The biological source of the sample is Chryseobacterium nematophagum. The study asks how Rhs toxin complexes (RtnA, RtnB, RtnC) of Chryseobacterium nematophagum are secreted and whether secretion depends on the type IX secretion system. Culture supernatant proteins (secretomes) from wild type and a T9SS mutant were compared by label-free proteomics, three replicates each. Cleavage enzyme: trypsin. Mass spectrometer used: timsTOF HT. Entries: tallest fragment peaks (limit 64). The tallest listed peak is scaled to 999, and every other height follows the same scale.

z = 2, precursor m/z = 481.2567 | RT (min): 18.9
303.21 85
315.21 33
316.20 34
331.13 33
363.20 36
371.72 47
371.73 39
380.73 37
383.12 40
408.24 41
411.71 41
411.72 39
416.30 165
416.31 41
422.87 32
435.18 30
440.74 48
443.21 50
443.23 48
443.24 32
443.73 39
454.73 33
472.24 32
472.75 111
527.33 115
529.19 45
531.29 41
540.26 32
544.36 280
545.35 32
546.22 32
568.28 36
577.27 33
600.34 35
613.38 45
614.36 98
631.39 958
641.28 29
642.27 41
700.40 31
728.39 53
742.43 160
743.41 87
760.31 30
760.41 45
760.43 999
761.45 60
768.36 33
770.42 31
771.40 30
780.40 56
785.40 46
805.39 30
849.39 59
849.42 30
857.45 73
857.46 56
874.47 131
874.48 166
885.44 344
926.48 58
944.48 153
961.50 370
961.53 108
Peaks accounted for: 303.21 is y2 +RK; 416.30 is y3 +L; 631.39 is y5 +NT; 316.20 is y5^2; 760.43 is y6 +E; 331.13 is b3 +NSE; 546.22 is b5 +NT; 613.38 is y5-H2O; 614.36 is y5-NH3; 742.43 is y6-H2O; 743.41 is y6-NH3; 371.72 is y6-H2O^2; 529.19 is b5-NH3; 641.28 is b6-H2O; 642.27 is b6-NH3; 472.75 is parent-NH3^2; 961.50 is parent
Leading candidate: NSENTLRK
Certainty: good, 85%
Next best: another sequence or form [speculative, 15%]
Calculated monoisotopic mass: 960.4989 Da
Mass error: -0.0 ppm
Matched intensity: 53%
Protein match: 3,4-dihydroxy-2-butanone 4-phosphate synthase (ribB, A0A3M7TIF2)
Position in protein: 301-308
Cleavage: one end was not made by the enzyme